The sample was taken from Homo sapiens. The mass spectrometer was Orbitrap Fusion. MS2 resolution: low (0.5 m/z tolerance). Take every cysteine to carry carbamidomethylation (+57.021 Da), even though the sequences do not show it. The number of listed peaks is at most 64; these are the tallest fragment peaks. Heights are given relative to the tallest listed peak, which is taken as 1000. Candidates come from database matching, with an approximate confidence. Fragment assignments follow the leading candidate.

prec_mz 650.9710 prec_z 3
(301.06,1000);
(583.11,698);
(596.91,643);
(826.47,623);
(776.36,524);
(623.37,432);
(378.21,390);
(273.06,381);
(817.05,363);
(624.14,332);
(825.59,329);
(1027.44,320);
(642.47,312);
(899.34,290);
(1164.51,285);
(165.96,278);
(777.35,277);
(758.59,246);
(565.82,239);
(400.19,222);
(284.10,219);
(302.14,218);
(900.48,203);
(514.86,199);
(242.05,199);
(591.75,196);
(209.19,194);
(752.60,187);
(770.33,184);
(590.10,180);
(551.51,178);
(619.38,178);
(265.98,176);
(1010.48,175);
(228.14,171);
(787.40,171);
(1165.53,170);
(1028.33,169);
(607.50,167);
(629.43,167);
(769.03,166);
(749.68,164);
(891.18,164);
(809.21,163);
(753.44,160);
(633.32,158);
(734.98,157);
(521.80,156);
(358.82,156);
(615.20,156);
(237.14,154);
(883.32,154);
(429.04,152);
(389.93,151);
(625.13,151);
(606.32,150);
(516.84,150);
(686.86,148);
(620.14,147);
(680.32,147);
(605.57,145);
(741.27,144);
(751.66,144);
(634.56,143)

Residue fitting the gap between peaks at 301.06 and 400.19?
The peaks are 99.13 apart, matching valine (V) with residue mass 99.07.

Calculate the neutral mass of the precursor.
Applying (m/z − 1.00728) × 3 yields 1949.891 Da.

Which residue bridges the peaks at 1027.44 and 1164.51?
The difference is 137.07, which corresponds to histidine (H), residue mass 137.06.

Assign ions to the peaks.
y3 +GR(+10)K(+8)	378.21
y6 +YND	770.33
y8 +QE	1027.44
y9 +H	1164.51
y9^2	583.11
y12^2 +SYH	776.36
y13^2 +V	825.59
y14^3 +H	596.91
b2 +YH	301.06
b3 +V	400.19
b9^2	591.75
a2	273.06
b6 or b12^2	787.40
y7 or b14^2	899.34
y8 13C	1028.33
y9 13C	1165.53

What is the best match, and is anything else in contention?
YHVSYHHQEYNDGR(+10)K(+8) (confident, 99%)